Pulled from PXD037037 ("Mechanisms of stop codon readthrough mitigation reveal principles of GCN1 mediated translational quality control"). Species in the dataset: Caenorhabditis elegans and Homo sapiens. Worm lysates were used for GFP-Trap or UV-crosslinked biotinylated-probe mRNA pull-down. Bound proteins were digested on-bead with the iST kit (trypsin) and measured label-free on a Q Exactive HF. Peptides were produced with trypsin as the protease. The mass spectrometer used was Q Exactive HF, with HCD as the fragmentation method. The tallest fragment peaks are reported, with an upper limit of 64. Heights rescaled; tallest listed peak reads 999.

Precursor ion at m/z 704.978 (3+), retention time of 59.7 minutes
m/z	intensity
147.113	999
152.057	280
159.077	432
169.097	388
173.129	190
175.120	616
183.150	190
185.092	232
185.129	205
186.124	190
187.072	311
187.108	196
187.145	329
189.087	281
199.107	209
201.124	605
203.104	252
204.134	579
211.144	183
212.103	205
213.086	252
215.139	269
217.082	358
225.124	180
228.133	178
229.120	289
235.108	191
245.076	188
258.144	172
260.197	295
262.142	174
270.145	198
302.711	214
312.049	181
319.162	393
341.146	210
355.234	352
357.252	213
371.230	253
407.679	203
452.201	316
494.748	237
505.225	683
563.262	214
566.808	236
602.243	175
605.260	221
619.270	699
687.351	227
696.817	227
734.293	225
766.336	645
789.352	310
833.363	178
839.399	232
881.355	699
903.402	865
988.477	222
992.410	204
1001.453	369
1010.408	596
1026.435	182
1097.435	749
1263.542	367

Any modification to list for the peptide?
Yes. To report: oxidation on M3.

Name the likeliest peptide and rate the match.
ASM[+15.9949]TRPENLSEDFNGEDGK - near certain

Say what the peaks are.
y1: 147.113
b2: 159.077
int(LS-CO): 173.129
y2-H2O: 186.124
int(GE): 187.072
y2-NH3: 187.108
int(SE-CO): 189.087
int(LS): 201.124
y2: 204.134
int(SE): 217.082
int(NL): 228.133
int(ED): 245.076
y3: 319.162
int(PEN): 341.146
b8++: 452.201
y5: 505.225
b5: 563.262
y6-NH3: 602.243
y6: 619.270
y7: 766.336
b7: 789.352
b15++: 833.363
b8-CH4SO: 839.399
y8: 881.355
b8: 903.402
y9: 1010.408
y10: 1097.435

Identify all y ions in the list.
y1, y2, y3, y5, y6, y7, y8, y9 and y10.

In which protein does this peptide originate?
Translational repressor ifet-1 (ifet-1, Q20898, Caenorhabditis elegans), residues 44 to 62.

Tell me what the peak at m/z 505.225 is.
The m/z 505.225 peak is y5, meaning the last 5 residues (GEDGK), charge 1+.

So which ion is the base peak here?
Identity of m/z 147.113: y1 - the last residue (K), charge 1+.